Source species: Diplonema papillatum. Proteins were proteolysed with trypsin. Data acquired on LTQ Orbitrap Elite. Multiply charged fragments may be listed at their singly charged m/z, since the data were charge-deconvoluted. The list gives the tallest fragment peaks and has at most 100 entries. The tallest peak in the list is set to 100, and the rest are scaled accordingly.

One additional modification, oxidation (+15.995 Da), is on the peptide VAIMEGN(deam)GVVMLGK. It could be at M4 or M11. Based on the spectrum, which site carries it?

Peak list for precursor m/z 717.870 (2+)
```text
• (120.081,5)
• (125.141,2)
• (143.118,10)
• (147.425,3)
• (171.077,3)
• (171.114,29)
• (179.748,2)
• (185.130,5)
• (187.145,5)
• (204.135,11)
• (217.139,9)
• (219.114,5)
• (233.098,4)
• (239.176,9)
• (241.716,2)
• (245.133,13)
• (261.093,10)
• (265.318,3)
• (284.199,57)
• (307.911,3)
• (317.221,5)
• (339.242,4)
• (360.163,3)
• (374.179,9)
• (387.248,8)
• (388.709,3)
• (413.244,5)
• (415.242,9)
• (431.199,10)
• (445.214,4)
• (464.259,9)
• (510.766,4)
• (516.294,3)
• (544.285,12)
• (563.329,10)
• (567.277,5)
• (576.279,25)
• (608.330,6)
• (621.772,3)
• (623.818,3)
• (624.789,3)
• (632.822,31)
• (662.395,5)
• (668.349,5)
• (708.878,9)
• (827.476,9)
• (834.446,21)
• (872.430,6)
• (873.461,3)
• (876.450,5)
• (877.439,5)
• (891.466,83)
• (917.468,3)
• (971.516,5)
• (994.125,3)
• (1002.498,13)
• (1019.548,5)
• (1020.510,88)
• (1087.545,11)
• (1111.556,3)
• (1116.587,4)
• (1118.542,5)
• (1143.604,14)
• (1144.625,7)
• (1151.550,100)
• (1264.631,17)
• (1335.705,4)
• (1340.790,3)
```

Modified at M11: VAIMEGN(deam)GVVM(ox)LGK. The site that agrees with y8 at 834.446, y9 at 891.466 and y10 at 1020.510 is M11 and not M4.

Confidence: very likely
Interpreted peaks:
1151.550	y11
1020.510	y10
891.466	y9
284.199	b3
632.822	y12++
171.114	b2
576.279	y11++
834.446	y8
1264.631	y12
1002.498	y10-H2O
245.133	IM internal
544.285	b5
204.135	y2
261.093	ME internal
563.329	y5
431.199	IMEG internal
143.118	a2
415.242	b4
217.139	IM-CO internal
708.878	precursor-H2O++
464.259	y4
374.179	IME internal
387.248	a4
872.430	b9
662.395	y6
317.221	y3
668.349	y13++
185.130	AI internal
567.277	y11-H2O++
1118.542	b11
445.214	AIME internal
510.766	y10++
233.098	ME-CO internal
623.818	y12-H2O++